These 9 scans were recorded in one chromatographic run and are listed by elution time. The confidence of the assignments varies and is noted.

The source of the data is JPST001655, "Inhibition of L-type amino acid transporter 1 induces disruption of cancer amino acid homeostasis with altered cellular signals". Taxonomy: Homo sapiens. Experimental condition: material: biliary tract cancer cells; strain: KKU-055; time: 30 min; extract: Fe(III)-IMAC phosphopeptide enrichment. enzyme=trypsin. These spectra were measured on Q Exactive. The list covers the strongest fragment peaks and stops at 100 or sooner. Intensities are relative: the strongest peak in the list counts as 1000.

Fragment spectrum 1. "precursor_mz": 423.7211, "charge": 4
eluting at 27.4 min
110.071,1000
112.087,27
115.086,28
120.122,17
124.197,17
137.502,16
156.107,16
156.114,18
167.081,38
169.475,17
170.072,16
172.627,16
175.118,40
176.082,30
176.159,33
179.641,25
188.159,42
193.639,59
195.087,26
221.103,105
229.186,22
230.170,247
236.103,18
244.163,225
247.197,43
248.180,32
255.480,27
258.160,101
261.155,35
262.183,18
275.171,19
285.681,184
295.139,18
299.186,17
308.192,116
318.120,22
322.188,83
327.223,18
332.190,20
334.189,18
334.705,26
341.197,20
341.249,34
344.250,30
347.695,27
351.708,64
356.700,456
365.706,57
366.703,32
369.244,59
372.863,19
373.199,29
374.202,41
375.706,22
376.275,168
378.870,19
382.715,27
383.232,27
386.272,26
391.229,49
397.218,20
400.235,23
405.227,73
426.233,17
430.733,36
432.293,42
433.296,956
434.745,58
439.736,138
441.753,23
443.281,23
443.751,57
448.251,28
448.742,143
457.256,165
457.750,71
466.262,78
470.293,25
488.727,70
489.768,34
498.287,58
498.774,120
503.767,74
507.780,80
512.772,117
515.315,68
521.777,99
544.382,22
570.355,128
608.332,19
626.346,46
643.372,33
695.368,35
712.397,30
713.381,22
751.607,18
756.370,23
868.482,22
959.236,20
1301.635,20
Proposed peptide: [+229.1629]-REQS[+79.9663]PSQHGK[+229.1629] (confidence 0.99)
Marked peaks:
m/z 376.275: y1
m/z 433.296: y2
m/z 570.355: y3
m/z 285.681: y3++
m/z 441.753: y6++
m/z 386.272: b1
m/z 193.639: b1++
m/z 515.315: b2
m/z 258.160: b2++
m/z 643.372: b3
m/z 322.188: b3++
m/z 341.197: y4-NH3++
m/z 498.287: b2-NH3
m/z 626.346: b3-NH3
m/z 712.397: b4-H3PO4
m/z 356.700: b4-H3PO4++
m/z 405.227: b5-H3PO4++
m/z 448.742: b6-H3PO4++
m/z 488.727: b6-H2O++
m/z 512.772: b7-H3PO4++
m/z 195.087: int(HG)
m/z 110.071: H immonium
m/z 112.087: R-NH3 immonium
m/z 230.170: cleaved tag

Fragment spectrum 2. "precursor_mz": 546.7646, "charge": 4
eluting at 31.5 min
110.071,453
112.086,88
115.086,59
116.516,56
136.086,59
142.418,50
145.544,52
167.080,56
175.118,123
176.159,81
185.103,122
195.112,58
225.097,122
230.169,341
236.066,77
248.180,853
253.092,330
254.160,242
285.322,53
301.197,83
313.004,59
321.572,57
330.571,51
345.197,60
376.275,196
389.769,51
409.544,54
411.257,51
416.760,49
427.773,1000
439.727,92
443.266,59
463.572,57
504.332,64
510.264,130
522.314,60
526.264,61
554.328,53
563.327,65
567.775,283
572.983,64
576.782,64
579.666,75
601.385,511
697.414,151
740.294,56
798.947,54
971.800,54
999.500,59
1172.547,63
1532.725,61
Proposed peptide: [+229.1629]-DHS[+79.9663]SSRPSS[+79.9663]PRPQK[+229.1629] (confidence 0.30); or [+229.1629]-DHSSS[+79.9663]RPSS[+79.9663]PRPQK[+229.1629] (confidence 0.25); or [+229.1629]-DHSS[+79.9663]SRPSS[+79.9663]PRPQK[+229.1629] (confidence 0.20)
Marked peaks for the first candidate:
m/z 376.275: y1
m/z 504.332: y2
m/z 601.385: y3
m/z 301.197: y3++
m/z 427.773: y5++
m/z 345.197: b1
m/z 554.328: y8-H3PO4++
m/z 110.071: H immonium
m/z 112.086: R-NH3 immonium
m/z 230.169: cleaved tag

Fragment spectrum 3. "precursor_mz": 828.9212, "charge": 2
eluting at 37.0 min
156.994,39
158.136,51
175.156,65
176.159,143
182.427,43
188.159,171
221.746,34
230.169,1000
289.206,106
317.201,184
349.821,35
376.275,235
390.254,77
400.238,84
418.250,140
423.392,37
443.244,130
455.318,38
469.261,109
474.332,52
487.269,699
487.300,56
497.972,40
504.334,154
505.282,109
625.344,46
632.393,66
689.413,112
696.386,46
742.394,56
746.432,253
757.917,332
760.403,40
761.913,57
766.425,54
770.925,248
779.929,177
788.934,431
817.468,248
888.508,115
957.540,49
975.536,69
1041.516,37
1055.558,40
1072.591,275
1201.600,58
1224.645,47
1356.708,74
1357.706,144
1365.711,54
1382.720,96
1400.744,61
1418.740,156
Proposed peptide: [+229.1629]-STS[+79.9663]PSAAGGQQK[+229.1629] (confidence 0.95)
Marked peaks:
m/z 376.275: y1
m/z 504.334: y2
m/z 632.393: y3
m/z 689.413: y4
m/z 746.432: y5
m/z 817.468: y6
m/z 888.508: y7
m/z 975.536: y8
m/z 1072.591: y9
m/z 317.201: b1
m/z 418.250: b2
m/z 487.300: y2-NH3
m/z 957.540: y8-H2O
m/z 1055.558: y9-NH3
m/z 400.238: b2-H2O
m/z 487.269: b3-H3PO4
m/z 742.394: b6-H3PO4
m/z 289.206: a1
m/z 390.254: a2
m/z 779.929: parent-H3PO4++
m/z 230.169: cleaved tag

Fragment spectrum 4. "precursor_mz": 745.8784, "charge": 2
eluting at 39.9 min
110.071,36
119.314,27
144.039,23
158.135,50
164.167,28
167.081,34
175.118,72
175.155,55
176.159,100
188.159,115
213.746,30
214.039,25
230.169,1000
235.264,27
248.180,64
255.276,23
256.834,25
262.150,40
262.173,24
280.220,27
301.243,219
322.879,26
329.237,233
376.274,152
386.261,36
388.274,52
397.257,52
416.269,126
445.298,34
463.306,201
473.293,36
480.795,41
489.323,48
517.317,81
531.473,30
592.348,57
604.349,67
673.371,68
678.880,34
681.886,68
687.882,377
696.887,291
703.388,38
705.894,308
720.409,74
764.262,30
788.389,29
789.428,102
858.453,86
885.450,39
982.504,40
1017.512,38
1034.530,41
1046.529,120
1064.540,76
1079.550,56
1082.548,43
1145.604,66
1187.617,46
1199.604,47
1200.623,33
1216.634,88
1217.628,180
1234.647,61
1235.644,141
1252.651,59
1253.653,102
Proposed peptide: [+229.1629]-VSTSS[+79.9663]QESK[+229.1629] (confidence 0.98)
Marked peaks:
m/z 376.274: y1
m/z 463.306: y2
m/z 592.348: y3
m/z 720.409: y4
m/z 329.237: b1
m/z 416.269: b2
m/z 517.317: b3
m/z 604.349: b4
m/z 445.298: y2-H2O
m/z 789.428: y5-H3PO4
m/z 1064.540: y8-H3PO4
m/z 673.371: b5-H3PO4
m/z 301.243: a1
m/z 388.274: a2
m/z 489.323: a3
m/z 696.887: parent-H3PO4++
m/z 230.169: cleaved tag

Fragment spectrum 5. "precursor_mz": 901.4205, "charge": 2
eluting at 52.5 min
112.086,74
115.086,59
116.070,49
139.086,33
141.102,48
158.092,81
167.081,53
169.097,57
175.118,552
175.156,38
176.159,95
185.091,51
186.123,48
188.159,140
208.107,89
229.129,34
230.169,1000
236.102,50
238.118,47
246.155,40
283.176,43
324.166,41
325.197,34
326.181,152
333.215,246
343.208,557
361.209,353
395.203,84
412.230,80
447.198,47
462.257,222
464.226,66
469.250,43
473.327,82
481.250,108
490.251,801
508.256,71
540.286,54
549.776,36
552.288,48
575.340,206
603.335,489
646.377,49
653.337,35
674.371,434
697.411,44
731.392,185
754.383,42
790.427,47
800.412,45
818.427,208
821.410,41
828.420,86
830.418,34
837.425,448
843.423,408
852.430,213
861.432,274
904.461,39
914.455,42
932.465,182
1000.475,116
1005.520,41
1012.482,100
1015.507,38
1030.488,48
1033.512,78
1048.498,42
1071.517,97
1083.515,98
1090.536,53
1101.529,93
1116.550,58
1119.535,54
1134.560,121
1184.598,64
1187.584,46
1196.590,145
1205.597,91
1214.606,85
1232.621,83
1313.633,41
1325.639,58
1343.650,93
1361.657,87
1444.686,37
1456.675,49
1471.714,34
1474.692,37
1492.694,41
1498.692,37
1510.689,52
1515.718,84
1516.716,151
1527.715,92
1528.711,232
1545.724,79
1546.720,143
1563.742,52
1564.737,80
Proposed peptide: [+229.1629]-MELAGSNTTASS[+79.9663]PAR (confidence 0.98)
Marked peaks:
m/z 175.118: y1
m/z 246.155: y2
m/z 343.208: y3
m/z 361.209: b1
m/z 490.251: b2
m/z 603.335: b3
m/z 674.371: b4
m/z 731.392: b5
m/z 818.427: b6
m/z 932.465: b7
m/z 1033.512: b8
m/z 1134.560: b9
m/z 1205.597: b10
m/z 158.092: y1-NH3
m/z 229.129: y2-NH3
m/z 325.197: y3-H2O
m/z 326.181: y3-NH3
m/z 412.230: y4-H3PO4
m/z 1030.488: y11-H3PO4
m/z 1101.529: y12-H3PO4
m/z 1214.606: y13-H3PO4
m/z 1343.650: y14-H3PO4
m/z 800.412: b6-H2O
m/z 914.455: b7-H2O
m/z 1015.507: b8-H2O
m/z 1116.550: b9-H2O
m/z 1187.584: b10-H2O
m/z 1361.657: b12-H3PO4
m/z 333.215: a1
m/z 462.257: a2
m/z 575.340: a3
m/z 646.377: a4
m/z 790.427: a6
m/z 1005.520: a8
m/z 852.430: parent-H3PO4++
m/z 141.102: int(PA-CO)
m/z 169.097: int(PA)
m/z 112.086: R-NH3 immonium
m/z 230.169: cleaved tag

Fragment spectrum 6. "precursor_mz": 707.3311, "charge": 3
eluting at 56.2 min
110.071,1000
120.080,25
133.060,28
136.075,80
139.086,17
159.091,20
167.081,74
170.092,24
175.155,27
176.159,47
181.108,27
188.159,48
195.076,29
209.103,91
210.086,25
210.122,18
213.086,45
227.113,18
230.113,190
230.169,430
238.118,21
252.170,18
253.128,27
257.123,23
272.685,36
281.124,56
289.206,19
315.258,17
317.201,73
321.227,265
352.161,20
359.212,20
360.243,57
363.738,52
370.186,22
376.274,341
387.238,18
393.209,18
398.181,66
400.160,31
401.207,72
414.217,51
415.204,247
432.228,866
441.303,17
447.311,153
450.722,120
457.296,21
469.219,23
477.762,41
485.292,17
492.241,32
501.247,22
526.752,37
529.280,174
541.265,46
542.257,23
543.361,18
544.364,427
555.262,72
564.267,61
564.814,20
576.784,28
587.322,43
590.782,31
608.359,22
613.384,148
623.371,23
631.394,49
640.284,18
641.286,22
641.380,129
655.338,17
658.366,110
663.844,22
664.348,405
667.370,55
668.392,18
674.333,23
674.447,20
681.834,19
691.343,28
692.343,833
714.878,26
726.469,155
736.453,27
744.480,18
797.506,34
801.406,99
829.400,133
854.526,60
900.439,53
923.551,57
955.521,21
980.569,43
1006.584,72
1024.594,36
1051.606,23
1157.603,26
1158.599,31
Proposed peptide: [+229.1629]-SDPYHAT[+79.9663]SGALS[+79.9663]PAK[+229.1629] (confidence 0.55); or [+229.1629]-SDPYHATS[+79.9663]GALS[+79.9663]PAK[+229.1629] (confidence 0.40)
Marked peaks for the first candidate:
m/z 376.274: y1
m/z 447.311: y2
m/z 544.364: y3
m/z 272.685: y3++
m/z 317.201: b1
m/z 432.228: b2
m/z 529.280: b3
m/z 692.343: b4
m/z 829.400: b5
m/z 415.204: b5++
m/z 900.439: b6
m/z 450.722: b6++
m/z 613.384: y4-H3PO4
m/z 726.469: y5-H3PO4
m/z 363.738: y5-H3PO4++
m/z 797.506: y6-H3PO4
m/z 854.526: y7-H3PO4
m/z 414.217: b2-H2O
m/z 674.333: b4-H2O
m/z 492.241: b7-H3PO4++
m/z 564.267: b9-H3PO4++
m/z 289.206: a1
m/z 664.348: a4
m/z 801.406: a5
m/z 181.108: int(HA-CO)
m/z 209.103: int(HA)
m/z 213.086: int(DP)
m/z 398.181: int(PYH)
m/z 469.219: int(PYHA)
m/z 110.071: H immonium
m/z 136.075: Y immonium
m/z 230.169: cleaved tag

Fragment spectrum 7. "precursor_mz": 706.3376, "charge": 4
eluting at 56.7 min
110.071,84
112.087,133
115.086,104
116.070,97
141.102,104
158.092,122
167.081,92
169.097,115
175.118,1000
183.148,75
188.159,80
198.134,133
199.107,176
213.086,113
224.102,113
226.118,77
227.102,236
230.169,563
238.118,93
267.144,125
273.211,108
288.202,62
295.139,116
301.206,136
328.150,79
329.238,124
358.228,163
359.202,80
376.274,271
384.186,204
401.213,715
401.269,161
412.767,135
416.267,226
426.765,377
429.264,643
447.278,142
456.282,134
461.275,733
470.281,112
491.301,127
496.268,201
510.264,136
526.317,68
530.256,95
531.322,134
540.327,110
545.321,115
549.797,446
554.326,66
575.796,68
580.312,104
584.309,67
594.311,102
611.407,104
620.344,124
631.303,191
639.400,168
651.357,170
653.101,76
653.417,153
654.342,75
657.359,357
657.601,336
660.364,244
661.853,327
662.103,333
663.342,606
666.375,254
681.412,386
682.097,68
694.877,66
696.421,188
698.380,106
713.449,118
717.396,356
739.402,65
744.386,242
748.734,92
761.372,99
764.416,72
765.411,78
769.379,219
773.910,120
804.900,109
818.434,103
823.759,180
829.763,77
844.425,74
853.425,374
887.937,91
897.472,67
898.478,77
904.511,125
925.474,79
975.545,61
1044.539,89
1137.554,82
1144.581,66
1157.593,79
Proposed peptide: [+229.1629]-AGAPLGRS[+79.9663]PAPDSAS[+79.9663]PTRLTEPER (confidence 0.95)
Marked peaks:
m/z 175.118: y1
m/z 401.213: y3
m/z 530.256: y4
m/z 631.303: y5
m/z 744.386: y6
m/z 549.797: y9++
m/z 301.206: b1
m/z 358.228: b2
m/z 429.264: b3
m/z 526.317: b4
m/z 639.400: b5
m/z 696.421: b6
m/z 426.765: b7++
m/z 510.264: b8++
m/z 594.311: b10++
m/z 158.092: y1-NH3
m/z 384.186: y3-NH3
m/z 584.309: y10-H3PO4++
m/z 663.342: y12-H3PO4++
m/z 769.379: y14-H3PO4++
m/z 804.900: y15-H3PO4++
m/z 853.425: y16-H3PO4++
m/z 461.275: b8-H3PO4++
m/z 545.321: b10-H3PO4++
m/z 651.357: b12-H3PO4++
m/z 694.877: b13-H3PO4++
m/z 273.211: a1
m/z 401.269: a3
m/z 611.407: a5
m/z 141.102: int(AP-CO)
m/z 169.097: int(AP)
m/z 199.107: int(PT)
m/z 213.086: int(PD)
m/z 226.118: int(GAP)
m/z 227.102: int(EP)
m/z 328.150: int(TEP)
m/z 698.380: int(PTRLTE)
m/z 112.087: R-NH3 immonium
m/z 230.169: cleaved tag

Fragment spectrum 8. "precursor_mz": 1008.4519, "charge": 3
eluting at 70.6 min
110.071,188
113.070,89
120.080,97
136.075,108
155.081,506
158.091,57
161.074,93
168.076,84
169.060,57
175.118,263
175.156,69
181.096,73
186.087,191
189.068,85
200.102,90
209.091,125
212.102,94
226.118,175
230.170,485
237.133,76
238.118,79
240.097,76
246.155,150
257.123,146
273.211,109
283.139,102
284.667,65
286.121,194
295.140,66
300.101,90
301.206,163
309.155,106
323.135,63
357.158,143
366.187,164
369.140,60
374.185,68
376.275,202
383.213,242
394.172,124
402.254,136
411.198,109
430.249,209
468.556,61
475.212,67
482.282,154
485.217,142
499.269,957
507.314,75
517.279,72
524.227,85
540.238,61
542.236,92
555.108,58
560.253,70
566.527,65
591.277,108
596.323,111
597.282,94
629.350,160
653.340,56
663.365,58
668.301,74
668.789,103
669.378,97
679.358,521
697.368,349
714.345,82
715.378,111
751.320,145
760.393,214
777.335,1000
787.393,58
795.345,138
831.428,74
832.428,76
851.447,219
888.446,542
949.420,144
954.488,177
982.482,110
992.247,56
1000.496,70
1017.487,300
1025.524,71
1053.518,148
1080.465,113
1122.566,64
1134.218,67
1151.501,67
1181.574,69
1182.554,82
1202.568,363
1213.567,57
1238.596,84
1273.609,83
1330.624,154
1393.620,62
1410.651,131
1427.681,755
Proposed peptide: [+229.1629]-AES[+79.9663]PTPGMAQGMEPGAGQEGAMFVHAR (confidence 0.90); or [+229.1629]-AESPT[+79.9663]PGMAQGMEPGAGQEGAMFVHAR (confidence 0.05)
Marked peaks for the first candidate:
m/z 175.118: y1
m/z 246.155: y2
m/z 383.213: y3
m/z 482.282: y4
m/z 629.350: y5
m/z 760.393: y6
m/z 831.428: y7
m/z 888.446: y8
m/z 1017.487: y9
m/z 1202.568: y11
m/z 1273.609: y12
m/z 1330.624: y13
m/z 1427.681: y14
m/z 714.345: y14++
m/z 301.206: b1
m/z 430.249: b2
m/z 795.345: b5
m/z 949.420: b7
m/z 1080.465: b8
m/z 1151.501: b9
m/z 158.091: y1-NH3
m/z 366.187: y3-NH3
m/z 1410.651: y14-NH3
m/z 499.269: b3-H3PO4
m/z 596.323: b4-H3PO4
m/z 697.368: b5-H3PO4
m/z 777.335: b5-H2O
m/z 851.447: b7-H3PO4
m/z 982.482: b8-H3PO4
m/z 1053.518: b9-H3PO4
m/z 1181.574: b10-H3PO4
m/z 1238.596: b11-H3PO4
m/z 273.211: a1
m/z 402.254: a2
m/z 155.081: int(PG)
m/z 161.074: int(GM-CO)
m/z 186.087: int(QG)
m/z 189.068: int(GM)
m/z 200.102: int(AQ)
m/z 226.118: int(PGA)
m/z 237.133: int(VH)
m/z 257.123: int(AQG)
m/z 283.139: int(PGAG)
m/z 286.121: int(PGM)
m/z 357.158: int(PGMA)
m/z 411.198: int(PGAGQ)
m/z 485.217: int(PGMAQ)
m/z 540.238: int(PGAGQE)
m/z 542.236: int(PGMAQG)
m/z 110.071: H immonium
m/z 120.080: F immonium
m/z 230.170: cleaved tag
m/z 832.428: y7 13C

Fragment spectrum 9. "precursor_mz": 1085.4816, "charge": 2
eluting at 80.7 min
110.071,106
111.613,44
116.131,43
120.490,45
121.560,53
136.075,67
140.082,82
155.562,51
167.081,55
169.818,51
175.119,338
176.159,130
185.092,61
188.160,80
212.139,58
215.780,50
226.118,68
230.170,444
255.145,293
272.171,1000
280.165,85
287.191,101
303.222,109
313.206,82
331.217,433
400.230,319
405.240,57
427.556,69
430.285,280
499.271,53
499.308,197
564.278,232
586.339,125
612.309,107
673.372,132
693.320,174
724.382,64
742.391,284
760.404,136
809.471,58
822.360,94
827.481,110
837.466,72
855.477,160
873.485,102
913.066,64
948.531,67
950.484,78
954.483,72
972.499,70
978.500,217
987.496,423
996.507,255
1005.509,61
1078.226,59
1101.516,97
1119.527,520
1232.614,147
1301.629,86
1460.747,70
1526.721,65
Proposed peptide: [+229.1629]-TVS[+79.9663]SSS[+79.9663]LPSLEEYEPR (confidence 0.55); or [+229.1629]-TVSSS[+79.9663]S[+79.9663]LPSLEEYEPR (confidence 0.15); or [+229.1629]-TVSS[+79.9663]SS[+79.9663]LPSLEEYEPR (confidence 0.10); or [+229.1629]-TVS[+79.9663]SSSLPS[+79.9663]LEEYEPR (confidence 0.10)
Marked peaks for the first candidate:
m/z 175.119: y1
m/z 272.171: y2
m/z 564.278: y4
m/z 693.320: y5
m/z 822.360: y6
m/z 1119.527: y9
m/z 1232.614: y10
m/z 331.217: b1
m/z 430.285: b2
m/z 255.145: y2-NH3
m/z 1101.516: y9-H2O
m/z 1301.629: y11-H3PO4
m/z 499.308: b3-H3PO4
m/z 586.339: b4-H3PO4
m/z 673.372: b5-H3PO4
m/z 303.222: a1
m/z 167.081: int(PS-H2O)
m/z 185.092: int(PS)
m/z 136.075: Y immonium
m/z 230.170: cleaved tag